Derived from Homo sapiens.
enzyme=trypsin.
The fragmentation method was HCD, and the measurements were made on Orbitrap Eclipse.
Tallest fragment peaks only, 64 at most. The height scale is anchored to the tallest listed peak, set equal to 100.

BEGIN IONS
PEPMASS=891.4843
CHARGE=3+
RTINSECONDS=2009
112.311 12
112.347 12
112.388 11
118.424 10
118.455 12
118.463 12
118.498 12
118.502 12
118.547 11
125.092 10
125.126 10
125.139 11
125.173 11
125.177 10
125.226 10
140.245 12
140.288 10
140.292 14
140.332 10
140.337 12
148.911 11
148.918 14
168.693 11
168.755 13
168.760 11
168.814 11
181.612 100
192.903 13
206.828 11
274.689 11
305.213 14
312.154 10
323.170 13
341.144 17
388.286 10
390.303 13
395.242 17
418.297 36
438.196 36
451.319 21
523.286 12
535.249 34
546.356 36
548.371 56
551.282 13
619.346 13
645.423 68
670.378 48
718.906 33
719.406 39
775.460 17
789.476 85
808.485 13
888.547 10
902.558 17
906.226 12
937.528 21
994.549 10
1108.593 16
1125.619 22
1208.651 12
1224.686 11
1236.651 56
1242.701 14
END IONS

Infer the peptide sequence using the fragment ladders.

In neutral form, the 3+ precursor at m/z 891.4843 has a mass of 2671.431 Da.

y series | from C-terminus | start H2O + H+ (19.018):
y1 451.319: +432.301 = K(+304.21)
y2 548.371: +97.052 = P
y 789.476: +241.105 = an unread stretch
y 902.558: +113.082 = L/I
y 1242.701: +340.143 = an unread stretch
Beyond the last y ion, up to the whole peptide (MH+): 1429.74 = an unread stretch

Reading the b ions from the N-terminus, with a proton (1.007) as the start:
b1 418.297: +417.290 = L/I with the terminal +304.21
b2 546.356: +128.059 = Q
b3 645.423: +99.067 = V
b4 808.485: +163.062 = Y
b5 937.528: +129.043 = E
b6 994.549: +57.021 = G
b 1108.593: +114.044 = maybe N, or G + G
b 1236.651: +128.058 = Q

b 1236.651 plus y 1242.701 differs from the neutral mass plus two protons by 194.09 = a gap that could be G + H, or P + P

These singly charged ions give only part of the sequence: (tmtpro)-LQVYEG(114.044 Da)Q(194.09 Da)(340.143 Da)L(241.105 Da)PK(tmtpro). Each L may be isoleucine.

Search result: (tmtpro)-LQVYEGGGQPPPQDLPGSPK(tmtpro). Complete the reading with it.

GG weighs 114.043, for the gap of 114.044.
PP weighs 194.106, for the gap of 194.09.
PQD weighs 340.138, for the gap of 340.143.
PGS weighs 241.106, for the gap of 241.105.
Its calculated mass is 2671.447 Da, and the precursor gives 2671.431.

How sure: confident
Ion assignments: {"y1": 451.319, "y2": 548.371, "y2^2": 274.689, "y5": 789.476, "y5^2": 395.242, "y6": 902.558, "y9": 1242.701, "y10^2": 670.378, "y11^2": 718.906, "b1": 418.297, "b2": 546.356, "b3": 645.423, "b4": 808.485, "b5": 937.528, "b6": 994.549, "b8": 1108.593, "b9": 1236.651, "y9-18": 1224.686, "a1": 390.303, "a9": 1208.651, "int. QPP": 323.170, "int. PQD": 341.144, "int. PPQD": 438.196, "int. PPPQD": 535.249, "int. PPQDL": 551.282, "whole tag": 305.213, "y11^2 iso1": 719.406}